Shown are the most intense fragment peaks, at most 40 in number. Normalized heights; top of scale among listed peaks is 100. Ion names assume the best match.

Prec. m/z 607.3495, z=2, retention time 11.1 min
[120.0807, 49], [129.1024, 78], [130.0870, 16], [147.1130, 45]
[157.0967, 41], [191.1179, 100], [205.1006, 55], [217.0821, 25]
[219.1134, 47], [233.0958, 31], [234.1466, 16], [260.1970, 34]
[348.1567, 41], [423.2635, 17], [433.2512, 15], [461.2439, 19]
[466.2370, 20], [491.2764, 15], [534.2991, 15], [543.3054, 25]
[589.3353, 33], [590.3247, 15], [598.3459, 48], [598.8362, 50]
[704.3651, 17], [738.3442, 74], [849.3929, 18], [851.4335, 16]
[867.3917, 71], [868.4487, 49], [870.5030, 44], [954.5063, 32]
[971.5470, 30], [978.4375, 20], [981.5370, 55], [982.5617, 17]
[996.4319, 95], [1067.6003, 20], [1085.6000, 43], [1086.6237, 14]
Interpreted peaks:
147.1130 y1+ +K
260.1970 y2+ +L
870.5030 y7+
971.5470 y8+ +T
1085.6000 y9+ +N
543.3054 y9++
954.5063 b8+
1067.6003 b9+ +L
534.2991 b9++
129.1024 y1-H2O+
130.0870 y1-NH3+
598.3459 prec-H2O++
598.8362 prec-NH3++
Assignment: KNTPDRIELK [0.99]
Modified residues: none; Chemical formula: C52H92N16O17; Calculated mass: 1212.6826 Da; Explained intensity: 33%; Cleavages seen: 5 of 9; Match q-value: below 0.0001; Source protein: Large ribosomal subunit protein bL33 (rpmG, F0R9J3); Species: Cellulophaga lytica; Precursor neutral mass: 1212.684 Da; Order taken from the database: P4-E8
Further peaks fit a co-eluting peptide: AFEEGSQTMSK (2+, m/z 607.77): b2+ 219.1134, y2+ 234.1466, b3+ 348.1567, y4+ 466.2370, y7+ 738.3442, y8+ 867.3917, y9+ 996.4319

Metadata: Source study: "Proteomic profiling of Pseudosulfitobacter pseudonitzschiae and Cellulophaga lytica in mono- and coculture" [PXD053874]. The study's record names Cellulophaga lytica and Pseudosulfitobacter pseudonitzschiae. The study examines how coculture on agar affects the proteomes of the marine bacteria Pseudosulfitobacter pseudonitzschiae SW and Cellulophaga lytica PlyA2, which interact through microbial hitchhiking. Monocultures of each strain and cocultures were grown on rich marine agar, with four biological replicate plates per condition, and analysed by label-free shotgun proteomics. The sample was digested using trypsin. The measurements used Orbitrap Exploris 480 as the mass spectrometer and HCD for fragmentation.